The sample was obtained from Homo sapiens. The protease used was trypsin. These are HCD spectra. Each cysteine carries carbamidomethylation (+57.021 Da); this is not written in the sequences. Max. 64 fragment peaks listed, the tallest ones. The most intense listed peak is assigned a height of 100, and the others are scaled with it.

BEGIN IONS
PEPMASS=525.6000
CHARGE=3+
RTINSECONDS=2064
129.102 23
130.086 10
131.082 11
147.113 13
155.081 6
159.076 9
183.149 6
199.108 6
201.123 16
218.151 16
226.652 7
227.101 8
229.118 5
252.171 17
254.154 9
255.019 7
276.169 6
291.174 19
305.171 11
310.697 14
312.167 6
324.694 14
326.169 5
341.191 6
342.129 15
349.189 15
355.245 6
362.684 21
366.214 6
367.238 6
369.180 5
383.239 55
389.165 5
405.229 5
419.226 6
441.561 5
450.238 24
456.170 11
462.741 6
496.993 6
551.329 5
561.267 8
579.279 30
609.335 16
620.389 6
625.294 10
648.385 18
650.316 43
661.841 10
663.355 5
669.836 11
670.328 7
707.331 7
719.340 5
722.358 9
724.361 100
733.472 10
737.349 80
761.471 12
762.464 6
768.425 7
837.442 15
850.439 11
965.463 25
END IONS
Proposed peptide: [Acetyl]-VKNPEDLSAETMAK
Conf.: probable
Lower-ranked matches: none
PTMs: acetylation on the N-terminus | Chemical formula: C66H111N17O25S | Calculated monoisotopic mass: 1573.7658 Da | Precursor mass error: +7.9 ppm | Backbone bonds with an ion: 9 of 13 | Protein match: Protein phosphatase methylesterase 1 (PPME1, Q9Y570) | Location: 120-133 | Protein's organism: Homo sapiens | Neutral mass: 1573.778 Da | Stretches of unproven order: V1-E5
Labelled peaks:
y1-H2O: 129.102
y1-NH3: 130.086
y1: 147.113
y2-NH3: 201.123
y2: 218.151
b2-H2O: 252.171
internal PED: 342.129
y3: 349.189
b3-H2O: 366.214
y7++: 369.180
internal SAET: 389.165
y4: 450.238
internal NPED: 456.170
y5-H2O: 561.267
y5: 579.279
y6: 650.316
b6-H2O: 707.331
y7-H2O: 719.340
y7: 737.349
y8: 850.439
y9: 965.463